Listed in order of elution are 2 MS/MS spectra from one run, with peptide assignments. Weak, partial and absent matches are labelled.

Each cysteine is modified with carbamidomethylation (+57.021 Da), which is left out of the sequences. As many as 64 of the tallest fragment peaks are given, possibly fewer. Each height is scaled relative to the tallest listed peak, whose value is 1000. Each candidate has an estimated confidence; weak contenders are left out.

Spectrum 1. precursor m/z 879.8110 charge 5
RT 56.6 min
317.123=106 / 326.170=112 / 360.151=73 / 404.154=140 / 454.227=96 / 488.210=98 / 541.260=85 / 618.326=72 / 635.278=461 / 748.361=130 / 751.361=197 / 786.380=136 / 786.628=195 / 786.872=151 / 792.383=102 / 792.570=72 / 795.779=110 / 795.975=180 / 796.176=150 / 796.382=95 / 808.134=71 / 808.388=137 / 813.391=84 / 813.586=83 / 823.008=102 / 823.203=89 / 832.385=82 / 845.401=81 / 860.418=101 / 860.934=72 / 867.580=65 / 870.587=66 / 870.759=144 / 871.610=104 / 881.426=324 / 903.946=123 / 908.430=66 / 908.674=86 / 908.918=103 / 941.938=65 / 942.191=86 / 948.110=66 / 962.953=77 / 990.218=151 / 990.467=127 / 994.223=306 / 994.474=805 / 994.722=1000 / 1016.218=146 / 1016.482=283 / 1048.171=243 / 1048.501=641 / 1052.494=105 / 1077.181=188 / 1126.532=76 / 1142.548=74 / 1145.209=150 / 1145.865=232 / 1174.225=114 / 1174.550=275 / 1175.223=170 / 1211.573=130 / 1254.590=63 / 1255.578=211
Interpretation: [Carbamyl]-FGSSPLDQSGFSPSVQSHSHSFNQSSSSQWRQGTPSSQRK (60%)
Ion assignments: {"b3-H2O": 317.123, "b4-H2O": 404.154, "y15^2+": 860.418, "y16^2+": 903.946, "y18-NH3^2+": 1016.482, "y28^3+": 1048.171, "y28^3+ isotope": 1048.501, "y29^3+": 1077.181, "y31^3+": 1145.209, "y32^3+": 1174.225, "y32^3+ isotope": 1174.550}

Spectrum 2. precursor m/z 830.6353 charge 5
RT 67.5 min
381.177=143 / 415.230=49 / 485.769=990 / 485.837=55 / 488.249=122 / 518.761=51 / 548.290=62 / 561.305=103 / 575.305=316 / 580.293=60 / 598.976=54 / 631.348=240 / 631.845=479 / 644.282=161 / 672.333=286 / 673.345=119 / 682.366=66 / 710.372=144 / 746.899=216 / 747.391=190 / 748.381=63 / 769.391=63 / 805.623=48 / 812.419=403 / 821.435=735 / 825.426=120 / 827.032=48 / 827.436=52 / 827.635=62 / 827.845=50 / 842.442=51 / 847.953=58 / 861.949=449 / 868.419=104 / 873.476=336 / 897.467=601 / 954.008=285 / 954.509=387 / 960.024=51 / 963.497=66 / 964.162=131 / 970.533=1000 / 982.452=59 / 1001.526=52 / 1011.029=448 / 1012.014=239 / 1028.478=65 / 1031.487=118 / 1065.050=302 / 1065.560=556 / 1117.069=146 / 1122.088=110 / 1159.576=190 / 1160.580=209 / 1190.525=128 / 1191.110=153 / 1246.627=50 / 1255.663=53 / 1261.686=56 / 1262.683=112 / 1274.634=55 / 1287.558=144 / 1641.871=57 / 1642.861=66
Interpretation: KLEEERHNLITEMVALNPDFKPPADYKPPATRVSDK (90%)
Error: +0.9 ppm | Bond coverage: 15 of 35
Ion assignments: {"int. PPAD": 381.177, "y9^2+": 485.769, "int. PDFK": 488.249, "b8^2+": 518.761, "b9^2+": 575.305, "y11^2+": 631.348, "b10^2+": 631.845, "int. PPADYK": 672.333, "b11^2+": 682.366, "y19^3+": 710.372, "b12^2+": 746.899, "y20^3+": 748.381, "b13^2+": 812.419, "y15^2+": 821.435, "precursor-H2O^5+": 827.032, "b14^2+": 861.949, "y8": 873.476, "b15^2+": 897.467, "b16^2+": 954.008, "b16^2+ isotope": 954.509, "b25^3+": 963.497, "y9": 970.533, "b17^2+": 1011.029, "y19^2+": 1065.050, "y19^2+ isotope": 1065.560, "b19^2+": 1117.069, "y20^2+": 1122.088, "y11": 1261.686, "b10": 1262.683, "y15": 1641.871, "y15 isotope": 1642.861}

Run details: The sample was obtained from Homo sapiens. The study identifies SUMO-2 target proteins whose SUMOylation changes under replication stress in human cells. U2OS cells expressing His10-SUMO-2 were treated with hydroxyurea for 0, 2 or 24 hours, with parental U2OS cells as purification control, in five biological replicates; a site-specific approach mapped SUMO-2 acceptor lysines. Sample conditions: strain: U2OS; extract: His10-SUMO-2 conjugate purification (denaturing). Enzymatic digestion was performed using trypsin. Precursors were fragmented using HCD.